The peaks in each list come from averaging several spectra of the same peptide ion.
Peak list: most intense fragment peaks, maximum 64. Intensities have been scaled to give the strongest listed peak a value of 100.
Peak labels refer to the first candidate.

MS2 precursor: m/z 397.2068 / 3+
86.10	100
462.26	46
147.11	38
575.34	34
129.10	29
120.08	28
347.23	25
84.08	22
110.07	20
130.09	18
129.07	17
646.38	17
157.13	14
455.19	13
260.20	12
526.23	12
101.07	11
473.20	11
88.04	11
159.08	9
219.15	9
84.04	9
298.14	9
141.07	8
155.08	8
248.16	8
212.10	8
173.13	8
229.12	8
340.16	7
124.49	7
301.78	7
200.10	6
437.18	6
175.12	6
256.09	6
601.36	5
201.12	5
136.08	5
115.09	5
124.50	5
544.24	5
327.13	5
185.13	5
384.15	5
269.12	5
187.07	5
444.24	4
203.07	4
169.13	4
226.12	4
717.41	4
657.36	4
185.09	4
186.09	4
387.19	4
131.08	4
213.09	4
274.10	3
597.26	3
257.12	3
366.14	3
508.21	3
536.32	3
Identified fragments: 84.08 is immonium K-NH3, 86.10 is immonium L/I, 88.04 is immonium D, 101.07 is a2, 129.07 is b2, 129.10 is y1-H2O, 130.09 is y1-NH3, 131.08 is int GT-CO, 141.07 is int GT-H2O, 147.11 is y1, 157.13 is int AI-CO, 159.08 is int GT, 173.13 is int SL-CO, 185.13 is int AI, 186.09 is int GAG, 187.07 is int DA, 200.10 is b3, 201.12 is int SL, 203.07 is int DS, 229.12 is int ID, 256.09 is int GTD-H2O, 257.12 is b4, 260.20 is y2, 274.10 is int GTD, 340.16 is b5-H2O, 347.23 is y3, 387.19 is int AIDS, 444.24 is y4-H2O, 455.19 is b6-H2O, 462.26 is y4, 473.20 is b6, 526.23 is b7-H2O, 544.24 is b7, 575.34 is y5, 597.26 is b8-H2O, 646.38 is y6, 717.41 is y7
Sequence: AGAGTDAAIDSLK
ID confidence: 0.99
Other possibilities: none found
Formula: C49H84N14O20
Monoisotopic mass: 1188.5986 Da
Explained intensity: 74%
Bonds covered: 10 of 12
Protein: 6-phosphogluconate dehydrogenase, decarboxylating (gnd, P00350)
Residues: 76-88
Protein's organism: Escherichia coli
Residues whose order the peaks leave open: A1-G2, T5-D6

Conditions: Biological source: Escherichia coli. Tandem mass spectra were obtained by HCD.